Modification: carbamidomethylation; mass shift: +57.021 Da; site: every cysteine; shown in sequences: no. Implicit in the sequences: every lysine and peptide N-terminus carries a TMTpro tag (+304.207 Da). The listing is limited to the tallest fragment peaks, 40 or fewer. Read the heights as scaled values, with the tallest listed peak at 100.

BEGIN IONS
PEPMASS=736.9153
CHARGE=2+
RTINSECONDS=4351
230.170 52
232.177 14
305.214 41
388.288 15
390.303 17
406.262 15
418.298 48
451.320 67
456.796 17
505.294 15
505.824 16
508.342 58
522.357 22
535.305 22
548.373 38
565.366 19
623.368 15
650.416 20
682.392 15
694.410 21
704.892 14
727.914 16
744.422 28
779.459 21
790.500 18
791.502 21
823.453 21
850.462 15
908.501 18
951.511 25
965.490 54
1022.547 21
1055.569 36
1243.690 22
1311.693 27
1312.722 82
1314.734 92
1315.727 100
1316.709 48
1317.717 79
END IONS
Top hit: TEW(+15.99)LDGK 0.70
Observed mass: 1471.816 Da
Marked peaks: 451.320 [y1]; 508.342 [y2]; 965.490 [b5]; 305.214 [cleaved tag]; 535.305 [b2]; 727.914 [precursor-18^2+]; 406.262 [b1]; 623.368 [y3]; 850.462 [b4]

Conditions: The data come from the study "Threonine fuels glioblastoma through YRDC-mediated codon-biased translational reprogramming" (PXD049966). The biological source of the sample is Homo sapiens. The study asks how threonine and the tRNA t6A-modifying enzyme YRDC support elevated translation in glioblastoma stem cells. Proteomes of patient-derived glioblastoma stem cells grown in control or threonine-altered medium were compared using multiplexed TMTpro labelling. The sample: strain: GSC456; material: glioblastoma stem cells; health: glioblastoma; fraction: 04. Protein digestion was performed with trypsin. Spectra were acquired by HCD fragmentation; the instrument was Orbitrap Fusion Lumos.